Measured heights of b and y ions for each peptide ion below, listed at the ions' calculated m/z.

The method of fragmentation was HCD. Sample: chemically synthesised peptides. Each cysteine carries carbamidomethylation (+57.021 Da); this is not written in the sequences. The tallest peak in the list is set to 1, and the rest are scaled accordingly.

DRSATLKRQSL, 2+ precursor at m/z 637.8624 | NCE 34
580.349 : 1.00 <y10++>; 464.770 : 0.11 <b8++>; 1003.589 : 0.11 <y9>; 572.315 : 0.07 <b10++>; 272.135 : 0.06 <b2>; 916.557 : 0.06 <y8>; 644.336 : 0.05 <b6>; 631.389 : 0.04 <y5>; 503.294 : 0.04 <y4>; 772.431 : 0.04 <b7>
528.799 : 0.03 <b9++>; 845.520 : 0.03 <y7>; 744.473 : 0.02 <y6>; 359.167 : 0.02 <b3>; 502.298 : 0.02 <y9++>; 132.102 : 0.01 <y1>

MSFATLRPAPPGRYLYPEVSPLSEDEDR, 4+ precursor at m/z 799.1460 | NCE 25
480.717 : 1.00 <y8++>; 1024.525 : 0.88 <b18++>; 960.427 : 0.86 <y8>; 750.290 : 0.84 <y6>; 1117.575 : 0.74 <b20++>; 1021.512 : 0.53 <y27+++>; 992.501 : 0.50 <y26+++>; 1074.059 : 0.47 <b19++>; 911.477 : 0.37 <b16++>; 943.479 : 0.31 <y25+++>
524.233 : 0.29 <y9++>; 863.374 : 0.28 <y7>; 1047.459 : 0.27 <y9>; 219.080 : 0.25 <b2>; 919.800 : 0.21 <y24+++>; 175.119 : 0.15 <y1>; 663.258 : 0.14 <y5>; 1110.034 : 0.13 <y19++>; 534.215 : 0.13 <y4>; 419.188 : 0.10 <y3>
975.508 : 0.09 <b9>; 1061.508 : 0.08 <y18++>; 290.146 : 0.07 <y2>; 745.386 : 0.06 <b20+++>; 1146.527 : 0.06 <y10>; 366.148 : 0.06 <b3>; 886.117 : 0.06 <y23+++>; 1194.079 : 0.05 <y21++>; 404.213 : 0.05 <b7++>; 683.352 : 0.04 <b18+++>
829.945 : 0.04 <b15++>; 807.418 : 0.04 <b7>; 488.258 : 0.03 <b9++>; 607.987 : 0.03 <b16+++>; 686.815 : 0.03 <y12++>; 960.003 : 0.03 <b17++>; 1222.643 : 0.03 <b22++>; 437.185 : 0.03 <b4>; 848.422 : 0.03 <y22+++>; 1372.623 : 0.02 <y12>
740.359 : 0.02 <y19+++>; 536.784 : 0.02 <b10++>; 984.471 : 0.02 <y16++>; 375.649 : 0.02 <y6++>; 432.191 : 0.02 <y7++>; 1275.570 : 0.02 <y11>

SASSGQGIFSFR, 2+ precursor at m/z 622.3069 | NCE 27
726.393 : 1.00 <y6>; 556.288 : 0.77 <y4>; 911.473 : 0.61 <y8>; 1085.537 : 0.40 <y10>; 159.076 : 0.40 <b2>; 409.219 : 0.35 <y3>; 998.505 : 0.34 <y9>; 854.452 : 0.26 <y7>; 175.119 : 0.25 <y1>; 669.372 : 0.18 <y5>
246.108 : 0.18 <b3>; 543.272 : 0.14 <y10++>; 427.730 : 0.11 <y7++>; 322.187 : 0.10 <y2>

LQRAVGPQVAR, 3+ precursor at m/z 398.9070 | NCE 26
541.315 : 1.00 <y10++>; 345.224 : 0.78 <y3>; 285.672 : 0.77 <y5++>; 625.378 : 0.75 <b6>; 473.283 : 0.58 <y4>; 477.286 : 0.56 <y9++>; 568.357 : 0.39 <b5>; 627.357 : 0.36 <y6>; 246.156 : 0.27 <y2>; 570.336 : 0.27 <y5>
469.288 : 0.24 <b4>; 314.182 : 0.21 <y6++>; 175.119 : 0.14 <y1>; 235.148 : 0.10 <b4++>; 398.251 : 0.08 <b3>; 425.748 : 0.07 <b8++>; 361.719 : 0.05 <b7++>; 242.150 : 0.05 <b2>; 284.682 : 0.04 <b5++>; 313.193 : 0.04 <b6++>
199.629 : 0.04 <b3++>; 850.489 : 0.04 <b8>; 173.116 : 0.02 <y3++>; 726.426 : 0.02 <y7>; 475.283 : 0.02 <b9++>; 797.463 : 0.01 <y8>; 237.145 : 0.01 <y4++>; 363.716 : 0.01 <y7++>; 722.431 : 0.01 <b7>

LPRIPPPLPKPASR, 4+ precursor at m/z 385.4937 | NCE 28
655.389 : 1.00 <y6>; 430.241 : 0.94 <y4>; 480.329 : 0.78 <b4>; 475.961 : 0.66 <y13+++>; 481.793 : 0.66 <y9++>; 175.119 : 0.63 <y1>; 289.195 : 0.60 <b5++>; 433.266 : 0.53 <y8++>; 328.198 : 0.43 <y6++>; 367.245 : 0.38 <b3>
386.247 : 0.38 <b7++>; 211.144 : 0.29 <b2>; 384.740 : 0.19 <y7++>; 771.488 : 0.16 <b7>; 337.721 : 0.13 <b6++>; 558.336 : 0.12 <y5>; 215.624 : 0.11 <y4++>; 530.319 : 0.11 <y10++>; 865.525 : 0.09 <y8>; 240.668 : 0.08 <b4++>
333.188 : 0.05 <y3>; 768.473 : 0.05 <y7>

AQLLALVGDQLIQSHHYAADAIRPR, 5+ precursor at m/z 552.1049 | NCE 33
683.352 : 1.00 <y18+++>; 200.103 : 0.77 <b2>; 761.387 : 0.76 <y13++>; 545.622 : 0.75 <y14+++>; 817.929 : 0.61 <y14++>; 697.358 : 0.55 <y12++>; 583.317 : 0.53 <y15+++>; 306.701 : 0.37 <y5++>; 716.375 : 0.36 <y19+++>; 585.312 : 0.34 <y10++>
313.187 : 0.32 <b3>; 497.308 : 0.31 <b5>; 610.392 : 0.28 <b6>; 874.471 : 0.25 <y15++>; 653.842 : 0.25 <y11++>; 664.345 : 0.20 <y17+++>; 516.783 : 0.19 <y9++>; 507.927 : 0.18 <y13+++>; 626.003 : 0.16 <y16+++>; 1024.525 : 0.16 <y18++>
465.241 : 0.14 <y12+++>; 612.394 : 0.12 <y5>; 426.271 : 0.11 <b4>; 435.251 : 0.07 <y8++>; 754.070 : 0.07 <y20+++>; 436.230 : 0.07 <y11+++>; 777.749 : 0.06 <y21+++>; 938.500 : 0.06 <y16++>; 272.172 : 0.06 <y2>; 390.544 : 0.04 <y10+++>
1074.059 : 0.04 <y19++>; 709.461 : 0.03 <b7>; 798.458 : 0.03 <y7>; 869.495 : 0.03 <y8>; 996.014 : 0.03 <y17++>; 1015.545 : 0.02 <b19++>; 727.421 : 0.02 <y6>; 399.733 : 0.02 <y7++>; 428.273 : 0.02 <y3>; 175.119 : 0.02 <y1>
364.214 : 0.02 <y6++>; 1032.558 : 0.02 <y9>; 541.357 : 0.01 <y4>